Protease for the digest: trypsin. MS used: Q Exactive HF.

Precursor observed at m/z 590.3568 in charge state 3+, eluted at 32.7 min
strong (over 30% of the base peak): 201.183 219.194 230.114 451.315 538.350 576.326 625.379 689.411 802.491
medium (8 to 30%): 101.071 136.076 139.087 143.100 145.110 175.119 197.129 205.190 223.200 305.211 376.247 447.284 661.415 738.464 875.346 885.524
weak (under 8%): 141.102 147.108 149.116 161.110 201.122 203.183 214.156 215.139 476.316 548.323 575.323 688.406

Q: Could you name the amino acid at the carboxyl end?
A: Lysine (K)

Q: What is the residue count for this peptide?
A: The peptide has 11 residues.

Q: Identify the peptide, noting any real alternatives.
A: {"(+304.21)-AAEILTQLSSK(+304.21)": 0.99}

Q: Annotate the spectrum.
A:
* 101.071 = imm Q
* 197.129 = internal LT-H2O
* 201.122 = internal LS
* 215.139 = internal LT
* 230.114 = internal TQ
* 305.211 = cleaved tag
* 376.247 = b(1)
* 447.284 = b(2)
* 451.315 = y(1)
* 538.350 = y(2)
* 548.323 = a(3)
* 576.326 = b(3)
* 625.379 = y(3)
* 661.415 = a(4)
* 688.406 = y(10)-H2O++
* 689.411 = b(4)
* 738.464 = y(4)
* 802.491 = b(5)
* 885.524 = b(6)-H2O

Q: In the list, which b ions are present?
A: b1, b2, b3, b4 and b5.

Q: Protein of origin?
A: SH3 domain containing GRB2 like 2a, endophilin A1 (A0A3Q1FXW0), residues 229 to 239 (shared; other genes: 6).

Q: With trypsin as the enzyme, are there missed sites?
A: None.

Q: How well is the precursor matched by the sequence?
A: We calculate m/z 590.3591, so the error is -4.0 ppm.